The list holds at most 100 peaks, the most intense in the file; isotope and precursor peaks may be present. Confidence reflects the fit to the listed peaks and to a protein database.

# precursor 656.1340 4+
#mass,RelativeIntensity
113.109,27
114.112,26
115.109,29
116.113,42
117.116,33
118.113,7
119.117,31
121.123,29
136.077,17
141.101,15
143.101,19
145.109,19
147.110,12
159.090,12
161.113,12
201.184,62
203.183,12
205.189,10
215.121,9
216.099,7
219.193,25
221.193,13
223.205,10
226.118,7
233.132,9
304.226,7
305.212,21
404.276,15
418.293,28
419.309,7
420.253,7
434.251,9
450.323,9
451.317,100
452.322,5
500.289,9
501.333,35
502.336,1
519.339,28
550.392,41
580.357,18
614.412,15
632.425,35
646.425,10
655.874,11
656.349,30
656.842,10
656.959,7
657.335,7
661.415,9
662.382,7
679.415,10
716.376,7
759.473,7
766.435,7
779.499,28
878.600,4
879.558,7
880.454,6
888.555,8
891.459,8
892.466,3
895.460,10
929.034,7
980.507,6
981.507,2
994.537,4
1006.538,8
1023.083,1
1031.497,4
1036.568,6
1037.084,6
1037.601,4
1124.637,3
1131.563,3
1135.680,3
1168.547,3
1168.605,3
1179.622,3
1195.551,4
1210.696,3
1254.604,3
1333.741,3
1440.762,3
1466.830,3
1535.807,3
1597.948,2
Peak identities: y1 +K[iTRAQ8plex] (451.317), y2 +V (550.392), b1 +[iTRAQ8plex]-L (418.293), b2 +T (519.339), b3 +L (632.425), b4 +F (779.499), b14++ (929.034), b16++ +SQ (1036.568), y3-NH3 (661.415), b2-H2O (501.333), b3-H2O (614.412), intact tag (305.212), reporter (113.109), reporter (114.112), reporter (115.109), reporter (116.113), reporter (117.116), reporter (118.113), reporter (119.117), y1 iso1 (452.322), b2-H2O iso1 (502.336)
Assignment: [iTRAQ8plex]-LTLFVNGQPRPLESSQVK[iTRAQ8plex] 90%
Elemental formula: C104[13C]14H197N31[15N]2O33
Explained intensity: 47%
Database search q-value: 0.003
Protein: Protein TFG (TFG, Q92734)
Location: 86-103
Protein's organism: Homo sapiens
Observed mass: 2620.507 Da
Order not fixed by the main ion series: V5-S14, S15-Q16

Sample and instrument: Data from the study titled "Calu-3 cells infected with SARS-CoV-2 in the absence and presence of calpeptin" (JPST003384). Species sampled: Homo sapiens. The sample: strain: Calu-3; material: cells. Digestion protease: trypsin. Spectra from TripleTOF 5600.